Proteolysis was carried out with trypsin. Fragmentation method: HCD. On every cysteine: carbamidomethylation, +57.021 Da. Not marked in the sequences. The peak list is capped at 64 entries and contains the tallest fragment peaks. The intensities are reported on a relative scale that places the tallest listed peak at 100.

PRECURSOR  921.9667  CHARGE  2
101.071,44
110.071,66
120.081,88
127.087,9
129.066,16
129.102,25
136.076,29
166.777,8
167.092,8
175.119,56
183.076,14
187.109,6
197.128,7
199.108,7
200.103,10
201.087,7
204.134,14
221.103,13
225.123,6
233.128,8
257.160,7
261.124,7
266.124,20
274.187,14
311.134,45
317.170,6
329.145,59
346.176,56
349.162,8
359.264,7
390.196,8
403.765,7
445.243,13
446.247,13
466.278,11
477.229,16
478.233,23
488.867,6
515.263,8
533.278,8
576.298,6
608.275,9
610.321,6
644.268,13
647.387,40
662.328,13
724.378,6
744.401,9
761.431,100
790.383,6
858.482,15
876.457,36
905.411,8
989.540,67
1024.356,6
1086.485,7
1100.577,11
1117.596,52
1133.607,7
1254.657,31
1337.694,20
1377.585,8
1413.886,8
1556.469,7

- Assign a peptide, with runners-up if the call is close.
  EAQIM(+15.99)HQLDNPYIVR - 99%

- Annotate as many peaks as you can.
  175.119 [y1] | 274.187 [y2] | 647.387 [y5] | 761.431 [y6] | 876.457 [y7] | 989.540 [y8] | 1117.596 [y9] | 1254.657 [y10] | 201.087 [b2] | 329.145 [b3] | 257.160 [y2-NH3] | 744.401 [y6-NH3] | 1100.577 [y9-NH3] | 1337.694 [y11-CH4SO] | 183.076 [b2-H2O] | 311.134 [b3-H2O] | 662.328 [b6-CH4SO] | 790.383 [b7-CH4SO] | 200.103 [int AQ] | 261.124 [int IM(+15.99)] | 266.124 [int HQ] | 101.071 [imm Q] | 110.071 [imm H] | 136.076 [imm Y]